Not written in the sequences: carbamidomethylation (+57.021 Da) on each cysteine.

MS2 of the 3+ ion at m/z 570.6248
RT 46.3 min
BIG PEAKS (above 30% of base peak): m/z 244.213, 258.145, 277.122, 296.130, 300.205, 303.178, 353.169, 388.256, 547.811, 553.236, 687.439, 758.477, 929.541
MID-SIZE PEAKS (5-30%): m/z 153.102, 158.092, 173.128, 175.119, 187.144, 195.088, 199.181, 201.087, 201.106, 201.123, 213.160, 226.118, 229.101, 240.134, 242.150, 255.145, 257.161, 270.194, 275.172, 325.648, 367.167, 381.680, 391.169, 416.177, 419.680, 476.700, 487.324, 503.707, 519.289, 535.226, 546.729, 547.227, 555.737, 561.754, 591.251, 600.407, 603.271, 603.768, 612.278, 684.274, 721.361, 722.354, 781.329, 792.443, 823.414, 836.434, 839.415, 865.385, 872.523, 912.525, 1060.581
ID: HGKDDPMGNASLVLQK
Estimated confidence: 99%
Close rivals: n/a
Calculated monoisotopic mass: 1708.8567 Da
Precursor error: -2.4 ppm
Intensity explained: 53%
Cleavages seen: 11 of 15
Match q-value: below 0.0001
Species: Entamoeba histolytica
Precursor neutral mass: 1708.853 Da
Peaks accounted for:
y2	275.172
y3	388.256
y4	487.324
y5	600.407
y6	687.439
y7	758.477
y8	872.523
y9	929.541
y10	1060.581
b2	195.088
b5	553.236
b5^2	277.122
b6^2	325.648
b7	781.329
b7^2	391.169
b8^2	419.680
b9^2	476.700
b11^2	555.737
b12^2	612.278
y2-18	257.161
y2-17	258.145
b5-18	535.226
b10-17^2	503.707
b11-18^2	546.729
b11-17^2	547.227
b12-18^2	603.271
b12-17^2	603.768
internal SL-28	173.128
internal PM-28	201.106
internal SL	201.123
internal LV	213.160
internal PM	229.101
internal LQ	242.150
internal GKDD	416.177

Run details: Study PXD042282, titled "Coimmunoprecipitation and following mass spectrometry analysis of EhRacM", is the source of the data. The origin of the sample is Entamoeba histolytica HM-1:IMSS. Enzyme: trypsin. Data were collected on Orbitrap Fusion Lumos.